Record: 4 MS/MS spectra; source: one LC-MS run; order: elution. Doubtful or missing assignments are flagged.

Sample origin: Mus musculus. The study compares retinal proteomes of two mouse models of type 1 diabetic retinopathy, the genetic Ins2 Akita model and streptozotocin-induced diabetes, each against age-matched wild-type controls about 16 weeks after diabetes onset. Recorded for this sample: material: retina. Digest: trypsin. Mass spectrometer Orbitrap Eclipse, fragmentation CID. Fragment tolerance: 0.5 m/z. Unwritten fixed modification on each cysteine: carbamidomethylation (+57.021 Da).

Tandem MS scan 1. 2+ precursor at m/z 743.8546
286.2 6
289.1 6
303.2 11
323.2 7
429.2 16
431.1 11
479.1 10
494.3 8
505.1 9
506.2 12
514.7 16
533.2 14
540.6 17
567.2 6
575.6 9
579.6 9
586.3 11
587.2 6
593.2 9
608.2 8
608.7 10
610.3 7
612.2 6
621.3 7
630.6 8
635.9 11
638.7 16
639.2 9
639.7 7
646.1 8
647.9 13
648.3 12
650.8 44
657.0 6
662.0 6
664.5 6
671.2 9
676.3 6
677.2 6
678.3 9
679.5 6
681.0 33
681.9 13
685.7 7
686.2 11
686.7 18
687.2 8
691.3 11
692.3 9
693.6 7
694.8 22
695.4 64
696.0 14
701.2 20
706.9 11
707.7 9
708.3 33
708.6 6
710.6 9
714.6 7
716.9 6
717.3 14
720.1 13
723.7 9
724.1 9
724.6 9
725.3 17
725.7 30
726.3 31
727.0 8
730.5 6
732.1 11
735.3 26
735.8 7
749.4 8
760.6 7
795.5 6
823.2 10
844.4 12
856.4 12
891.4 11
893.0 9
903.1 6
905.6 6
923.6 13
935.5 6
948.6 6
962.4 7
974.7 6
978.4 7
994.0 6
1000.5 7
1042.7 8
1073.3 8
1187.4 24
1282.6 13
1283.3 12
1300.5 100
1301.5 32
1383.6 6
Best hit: QADVADQQTTELPA (confidence 0.55); or another sequence or form (confidence 0.45)
Fragment annotation:
429.2: y4
856.4: b8
1187.4: b11
1282.6: b12-H2O
1300.5: b12
1301.5: b12 isotope

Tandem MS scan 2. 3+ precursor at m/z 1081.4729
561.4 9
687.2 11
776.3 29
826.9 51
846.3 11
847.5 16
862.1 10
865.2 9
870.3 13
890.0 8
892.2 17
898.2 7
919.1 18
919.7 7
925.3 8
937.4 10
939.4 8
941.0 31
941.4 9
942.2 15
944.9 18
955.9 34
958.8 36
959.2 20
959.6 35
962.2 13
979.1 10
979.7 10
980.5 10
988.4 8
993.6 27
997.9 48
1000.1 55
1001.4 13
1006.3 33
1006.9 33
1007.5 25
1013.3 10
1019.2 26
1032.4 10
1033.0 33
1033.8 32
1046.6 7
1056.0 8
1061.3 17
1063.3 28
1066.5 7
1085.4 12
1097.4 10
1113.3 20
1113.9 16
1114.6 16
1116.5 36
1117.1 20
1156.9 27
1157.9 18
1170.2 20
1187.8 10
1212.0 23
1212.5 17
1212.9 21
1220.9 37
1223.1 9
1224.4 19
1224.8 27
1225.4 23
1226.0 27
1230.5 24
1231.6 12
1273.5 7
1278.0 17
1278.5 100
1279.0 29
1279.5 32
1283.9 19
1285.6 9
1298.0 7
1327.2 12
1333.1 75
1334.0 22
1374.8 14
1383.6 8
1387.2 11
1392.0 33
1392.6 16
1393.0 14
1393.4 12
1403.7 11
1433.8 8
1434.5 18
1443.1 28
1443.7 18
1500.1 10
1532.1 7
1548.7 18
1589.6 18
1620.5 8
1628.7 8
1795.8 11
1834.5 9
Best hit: DELTDLDQSN[Deamidated]VTEETPEGEEHPVADTENK (confidence 0.85); or DELTDLDQ[Deamidated]SNVTEETPEGEEHPVADTENK (confidence 0.10)
The site of the modification is ambiguous.
Fragment annotation (best match):
687.2: b6
776.3: y7 or y14++
826.9: y15++
846.3: b15++
955.9: y17++
979.1: b18-H2O++
1006.3: y18++
1056.0: y19++
1113.9: y20++
1117.1: b20++
1156.9: y21++
1220.9: y22++
1278.5: y23++
1283.9: b23++
1392.6: y25++
1433.8: a13
1443.1: y26++
1500.1: y27++
1548.7: b28++

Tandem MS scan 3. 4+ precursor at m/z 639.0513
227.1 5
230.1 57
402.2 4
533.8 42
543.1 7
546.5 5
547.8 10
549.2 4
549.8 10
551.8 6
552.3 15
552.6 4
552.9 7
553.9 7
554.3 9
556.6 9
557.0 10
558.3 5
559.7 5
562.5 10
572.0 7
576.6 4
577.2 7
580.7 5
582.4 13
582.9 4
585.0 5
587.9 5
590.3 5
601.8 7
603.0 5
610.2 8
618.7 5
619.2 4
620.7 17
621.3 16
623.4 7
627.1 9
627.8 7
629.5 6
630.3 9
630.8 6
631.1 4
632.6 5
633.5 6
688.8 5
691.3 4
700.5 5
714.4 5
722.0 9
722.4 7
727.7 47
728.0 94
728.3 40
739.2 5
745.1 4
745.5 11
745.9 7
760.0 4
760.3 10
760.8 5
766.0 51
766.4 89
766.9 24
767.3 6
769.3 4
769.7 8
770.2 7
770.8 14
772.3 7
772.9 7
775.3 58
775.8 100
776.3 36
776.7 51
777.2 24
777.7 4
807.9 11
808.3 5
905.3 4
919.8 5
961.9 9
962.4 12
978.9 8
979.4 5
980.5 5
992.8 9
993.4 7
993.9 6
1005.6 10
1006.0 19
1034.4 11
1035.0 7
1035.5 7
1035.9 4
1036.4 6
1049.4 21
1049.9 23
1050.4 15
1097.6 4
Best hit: no peptide assigned

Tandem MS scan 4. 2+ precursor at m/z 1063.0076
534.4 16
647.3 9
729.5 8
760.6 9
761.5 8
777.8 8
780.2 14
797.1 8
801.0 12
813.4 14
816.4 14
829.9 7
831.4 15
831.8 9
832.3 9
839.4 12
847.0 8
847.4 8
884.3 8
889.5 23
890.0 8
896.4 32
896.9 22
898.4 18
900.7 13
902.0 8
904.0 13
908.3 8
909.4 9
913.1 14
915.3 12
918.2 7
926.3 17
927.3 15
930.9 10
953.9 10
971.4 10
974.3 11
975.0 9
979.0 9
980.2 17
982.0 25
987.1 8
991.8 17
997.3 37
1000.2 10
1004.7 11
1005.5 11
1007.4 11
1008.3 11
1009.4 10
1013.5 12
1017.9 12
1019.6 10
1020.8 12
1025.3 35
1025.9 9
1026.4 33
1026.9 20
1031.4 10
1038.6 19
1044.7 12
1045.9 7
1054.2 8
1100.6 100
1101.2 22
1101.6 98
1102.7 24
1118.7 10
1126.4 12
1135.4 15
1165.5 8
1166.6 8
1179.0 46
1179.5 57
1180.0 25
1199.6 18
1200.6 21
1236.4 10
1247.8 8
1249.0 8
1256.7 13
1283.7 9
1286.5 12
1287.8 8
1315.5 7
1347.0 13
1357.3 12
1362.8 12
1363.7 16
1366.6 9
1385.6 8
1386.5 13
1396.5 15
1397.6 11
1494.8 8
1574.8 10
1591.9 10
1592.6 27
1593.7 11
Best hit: WN[Deamidated]GEGSMYVPQDLLPVYR (confidence 0.85); or another sequence or form (confidence 0.15)
Fragment annotation:
534.4: y4
647.3: y5
760.6: y6
884.3: y15++
898.4: a8
908.3: b8-H2O
926.3: b8
1007.4: b9-H2O
1025.3: b9
1054.2: parent-H2O++
1100.6: y9
1199.6: y10
1362.8: y11